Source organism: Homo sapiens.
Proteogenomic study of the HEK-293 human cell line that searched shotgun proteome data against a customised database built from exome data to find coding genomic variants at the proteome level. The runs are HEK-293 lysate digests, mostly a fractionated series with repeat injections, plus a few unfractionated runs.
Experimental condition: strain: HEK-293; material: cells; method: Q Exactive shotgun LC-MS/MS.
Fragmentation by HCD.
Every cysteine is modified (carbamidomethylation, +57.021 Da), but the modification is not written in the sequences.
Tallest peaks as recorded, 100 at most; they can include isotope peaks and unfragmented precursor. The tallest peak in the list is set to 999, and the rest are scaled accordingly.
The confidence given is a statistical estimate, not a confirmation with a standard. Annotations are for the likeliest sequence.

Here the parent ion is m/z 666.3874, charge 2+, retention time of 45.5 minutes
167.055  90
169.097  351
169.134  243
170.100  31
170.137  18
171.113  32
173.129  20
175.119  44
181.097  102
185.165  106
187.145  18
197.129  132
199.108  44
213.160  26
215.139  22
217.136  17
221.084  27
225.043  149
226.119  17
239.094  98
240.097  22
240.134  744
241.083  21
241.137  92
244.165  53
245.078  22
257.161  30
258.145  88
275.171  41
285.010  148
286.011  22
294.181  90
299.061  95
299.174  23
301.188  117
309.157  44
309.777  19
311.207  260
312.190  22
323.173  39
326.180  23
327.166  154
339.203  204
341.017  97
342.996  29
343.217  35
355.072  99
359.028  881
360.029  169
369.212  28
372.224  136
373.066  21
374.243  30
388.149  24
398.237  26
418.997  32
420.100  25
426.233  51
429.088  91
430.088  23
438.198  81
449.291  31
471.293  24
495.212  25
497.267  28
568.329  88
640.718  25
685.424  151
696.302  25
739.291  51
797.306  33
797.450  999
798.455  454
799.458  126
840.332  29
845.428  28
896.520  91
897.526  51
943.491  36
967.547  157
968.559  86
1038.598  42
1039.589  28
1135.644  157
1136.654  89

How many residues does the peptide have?
It has 14 residues.

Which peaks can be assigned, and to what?
  244.165 y2+ +PK
  301.188 y3+ +G
  372.224 y4+ +A
  471.293 y5+ +V
  797.450 y8+ +PTQ
  896.520 y9+ +V
  967.547 y10+ +A
  1038.598 y11+ +A
  1135.644 y12+ +P
  568.329 y12++
  197.129 b2+ +PV
  294.181 b3+ +P
  169.134 a2+
  226.119 int(AGP)
  240.134 int(PAA)
  309.157 int(PTQ-H2O)
  327.166 int(PTQ)
  339.203 int(VPAA)
  369.212 int(AVPT)
  426.233 int(VPTQ)
  170.137 a2+ M+1
  241.137 int(PAA) M+1
  798.455 y8+ M+1
  799.458 y8+ M+2
  897.526 y9+ M+1
  968.559 y10+ M+1
  1136.654 y12+ M+1

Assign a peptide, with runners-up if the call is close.
PVPAAVPTQVAGPK
P(correct): 99%

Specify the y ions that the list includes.
y2, y3, y4, y5, y8, y9, y10, y11 and y12.